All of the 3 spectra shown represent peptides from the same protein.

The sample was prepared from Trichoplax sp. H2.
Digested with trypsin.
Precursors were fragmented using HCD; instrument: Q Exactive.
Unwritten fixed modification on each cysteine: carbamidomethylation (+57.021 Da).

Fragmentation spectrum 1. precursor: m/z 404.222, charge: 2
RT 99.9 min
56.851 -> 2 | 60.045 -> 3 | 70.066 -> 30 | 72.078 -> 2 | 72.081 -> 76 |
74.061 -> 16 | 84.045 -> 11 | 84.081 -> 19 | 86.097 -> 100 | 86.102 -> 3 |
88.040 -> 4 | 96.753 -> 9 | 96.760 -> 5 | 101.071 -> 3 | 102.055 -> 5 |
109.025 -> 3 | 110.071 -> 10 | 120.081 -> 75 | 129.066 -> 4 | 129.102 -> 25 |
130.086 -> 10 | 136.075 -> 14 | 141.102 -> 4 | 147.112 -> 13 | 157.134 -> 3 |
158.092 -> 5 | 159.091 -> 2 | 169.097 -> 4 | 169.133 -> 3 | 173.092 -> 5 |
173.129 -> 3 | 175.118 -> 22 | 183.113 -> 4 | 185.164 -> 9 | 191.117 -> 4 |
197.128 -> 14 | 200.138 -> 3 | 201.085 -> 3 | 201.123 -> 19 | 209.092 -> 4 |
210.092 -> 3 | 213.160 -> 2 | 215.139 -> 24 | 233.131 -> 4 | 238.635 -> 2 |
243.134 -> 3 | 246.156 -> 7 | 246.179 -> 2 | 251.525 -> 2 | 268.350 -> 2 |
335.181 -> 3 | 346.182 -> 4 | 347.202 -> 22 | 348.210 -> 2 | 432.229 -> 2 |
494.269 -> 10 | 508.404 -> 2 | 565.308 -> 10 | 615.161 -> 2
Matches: {"ELAFTAR": "95%"}
Fragment assignments:
* 175.118 = y1
* 246.156 = y2
* 347.202 = y3
* 494.269 = y4
* 565.308 = y5
* 243.134 = b2
* 158.092 = y1-NH3
* 238.635 = y4-H2O^2
* 102.055 = a1
* 215.139 = a2
* 173.092 = int(TA)
* 74.061 = immonium T
* 84.045 = immonium E-H2O
* 86.097 = immonium L/I
* 120.081 = immonium F

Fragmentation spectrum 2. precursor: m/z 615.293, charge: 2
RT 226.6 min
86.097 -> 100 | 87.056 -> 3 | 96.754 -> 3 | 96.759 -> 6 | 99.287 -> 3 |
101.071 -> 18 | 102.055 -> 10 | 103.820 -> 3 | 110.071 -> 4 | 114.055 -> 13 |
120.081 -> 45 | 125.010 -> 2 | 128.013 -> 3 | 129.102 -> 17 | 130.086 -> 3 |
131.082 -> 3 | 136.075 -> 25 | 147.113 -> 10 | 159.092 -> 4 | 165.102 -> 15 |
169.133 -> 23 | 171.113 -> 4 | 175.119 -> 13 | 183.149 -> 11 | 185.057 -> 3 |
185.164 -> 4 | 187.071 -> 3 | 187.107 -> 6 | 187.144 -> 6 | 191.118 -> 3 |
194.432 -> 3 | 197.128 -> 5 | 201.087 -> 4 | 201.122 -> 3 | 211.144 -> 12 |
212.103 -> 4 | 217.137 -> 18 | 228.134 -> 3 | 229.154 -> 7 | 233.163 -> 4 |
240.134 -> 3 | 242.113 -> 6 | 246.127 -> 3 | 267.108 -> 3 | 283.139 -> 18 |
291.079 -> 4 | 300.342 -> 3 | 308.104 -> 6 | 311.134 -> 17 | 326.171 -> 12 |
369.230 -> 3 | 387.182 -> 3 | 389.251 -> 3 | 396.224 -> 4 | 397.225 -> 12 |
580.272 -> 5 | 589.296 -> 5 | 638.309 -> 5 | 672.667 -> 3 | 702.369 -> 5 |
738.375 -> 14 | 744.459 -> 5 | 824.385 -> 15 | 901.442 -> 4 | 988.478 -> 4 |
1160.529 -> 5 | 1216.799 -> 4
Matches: {"[+42.0106]-AQSYSFDTLR": "99%"}
Fragment assignments:
* 175.119 = y1
* 389.251 = y3
* 326.171 = y5^2
* 738.375 = y6
* 901.442 = y7
* 988.478 = y8
* 114.055 = b1
* 242.113 = b2
* 311.134 = b3-H2O
* 86.097 = immonium L/I
* 101.071 = immonium Q
* 120.081 = immonium F
* 136.075 = immonium Y

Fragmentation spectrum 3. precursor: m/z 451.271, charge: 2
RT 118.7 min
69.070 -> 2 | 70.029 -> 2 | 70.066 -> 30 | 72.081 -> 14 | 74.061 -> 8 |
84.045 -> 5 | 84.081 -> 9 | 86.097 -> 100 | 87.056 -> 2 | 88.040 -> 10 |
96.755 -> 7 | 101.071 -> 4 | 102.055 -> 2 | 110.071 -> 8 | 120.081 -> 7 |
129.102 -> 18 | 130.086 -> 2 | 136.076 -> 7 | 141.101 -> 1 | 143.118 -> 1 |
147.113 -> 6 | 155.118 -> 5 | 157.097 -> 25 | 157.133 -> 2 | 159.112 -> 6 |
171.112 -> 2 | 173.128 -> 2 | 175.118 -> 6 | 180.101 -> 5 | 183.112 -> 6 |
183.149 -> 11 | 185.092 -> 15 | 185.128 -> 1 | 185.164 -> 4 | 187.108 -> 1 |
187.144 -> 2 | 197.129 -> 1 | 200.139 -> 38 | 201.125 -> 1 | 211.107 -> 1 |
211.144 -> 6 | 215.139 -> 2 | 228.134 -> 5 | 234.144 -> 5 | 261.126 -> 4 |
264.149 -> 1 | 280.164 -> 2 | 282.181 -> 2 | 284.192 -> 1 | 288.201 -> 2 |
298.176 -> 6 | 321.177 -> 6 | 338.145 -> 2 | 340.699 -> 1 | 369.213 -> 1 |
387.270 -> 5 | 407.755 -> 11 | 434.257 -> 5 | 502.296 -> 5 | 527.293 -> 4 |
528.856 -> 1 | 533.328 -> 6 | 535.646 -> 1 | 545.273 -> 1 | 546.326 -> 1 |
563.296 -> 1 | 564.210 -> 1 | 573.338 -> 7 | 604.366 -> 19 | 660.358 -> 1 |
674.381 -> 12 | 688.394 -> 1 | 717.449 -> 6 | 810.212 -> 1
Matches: {"SPIAVLSSK": "99%"}
Fragment assignments:
* 147.113 = y1
* 234.144 = y2
* 321.177 = y3
* 434.257 = y4
* 533.328 = y5
* 604.366 = y6
* 717.449 = y7
* 407.755 = y8^2
* 185.092 = b2
* 298.176 = b3
* 369.213 = b4
* 129.102 = y1-H2O
* 130.086 = y1-NH3
* 280.164 = b3-H2O
* 157.097 = a2
* 143.118 = int(AV-CO)
* 157.133 = int(IA-CO)
* 171.112 = int(AV)
* 173.128 = int(LS-CO)
* 183.112 = int(LS-H2O)
* 183.149 = int(PI-CO)
* 185.128 = int(IA)
* 201.125 = int(LS)
* 211.144 = int(PI)
* 282.181 = int(PIA)
* 70.066 = immonium P
* 72.081 = immonium V
* 84.081 = immonium K-NH3
* 86.097 = immonium L/I

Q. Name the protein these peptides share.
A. Delta(3,5)-Delta(2,4)-dienoyl-CoA isomerase, mitochondrial (TRIADDRAFT_19479, B3RJF0, Trichoplax adhaerens).

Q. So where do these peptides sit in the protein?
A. AQSYSFDTLR (2-11), ELAFTAR (177-183), SPIAVLSSK (221-229).

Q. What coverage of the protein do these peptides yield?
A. Of the 278 residues in the protein, the peptides cover 26, or 9%.